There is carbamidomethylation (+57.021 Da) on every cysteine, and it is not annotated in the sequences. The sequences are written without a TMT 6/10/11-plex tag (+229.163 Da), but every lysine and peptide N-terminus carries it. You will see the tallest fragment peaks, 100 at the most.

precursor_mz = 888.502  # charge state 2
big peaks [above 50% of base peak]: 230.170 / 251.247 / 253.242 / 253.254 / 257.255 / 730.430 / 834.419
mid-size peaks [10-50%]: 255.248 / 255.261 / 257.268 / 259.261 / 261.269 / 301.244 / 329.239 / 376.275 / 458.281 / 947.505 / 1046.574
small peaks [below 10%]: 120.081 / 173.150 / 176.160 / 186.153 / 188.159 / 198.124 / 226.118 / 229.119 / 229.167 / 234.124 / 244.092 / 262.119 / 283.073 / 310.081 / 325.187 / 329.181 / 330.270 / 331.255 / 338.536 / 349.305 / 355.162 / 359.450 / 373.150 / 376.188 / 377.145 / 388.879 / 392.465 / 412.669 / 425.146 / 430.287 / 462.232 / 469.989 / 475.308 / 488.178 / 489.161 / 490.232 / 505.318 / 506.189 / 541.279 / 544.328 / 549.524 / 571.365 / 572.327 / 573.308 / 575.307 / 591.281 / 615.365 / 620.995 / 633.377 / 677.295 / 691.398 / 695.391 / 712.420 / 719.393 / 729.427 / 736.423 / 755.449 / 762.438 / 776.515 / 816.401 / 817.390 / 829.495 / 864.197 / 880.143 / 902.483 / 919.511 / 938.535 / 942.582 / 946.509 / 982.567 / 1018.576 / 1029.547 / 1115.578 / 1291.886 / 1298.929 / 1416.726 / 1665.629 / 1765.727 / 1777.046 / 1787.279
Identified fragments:
834.419,b5
230.170,whole tag
730.430,y4
947.505,b6
301.244,a1
329.239,b1
458.281,b2
376.275,y1
1046.574,b7
919.511,a6
505.318,y2
572.327,b3
430.287,a2
691.398,a4
817.390,b5-NH3
1018.576,a7
377.145,NFD internal
719.393,b4
633.377,y3
544.328,a3
829.495,y5
506.189,ENFD internal
355.162,PQE internal
120.081,immonium F
942.582,y6
1029.547,b7-NH3
490.232,NFDL internal
615.365,y3-H2O
712.420,y4-H2O
376.188,FDL internal
325.187,VPQ internal
Best hit: VENFDLVPQEK - 0.99
Mods: only the fixed ones
Monoisotopic mass: 1774.9871 Da
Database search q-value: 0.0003
Observed mass: 1774.989 Da
Order not shown by the fragments: none

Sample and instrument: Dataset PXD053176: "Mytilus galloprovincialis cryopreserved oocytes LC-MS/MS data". The sample was prepared from Mytilus galloprovincialis. The sample: material: oocytes; multiplexed conditions: seawater control, DMSO 1.5 M, ethylene glycol 1.5 M, each cryoprotectant with flash freezing or monitored slow freezing; fraction: 4. The digesting enzyme was trypsin. Tandem mass spectra were obtained on LTQ Orbitrap Elite.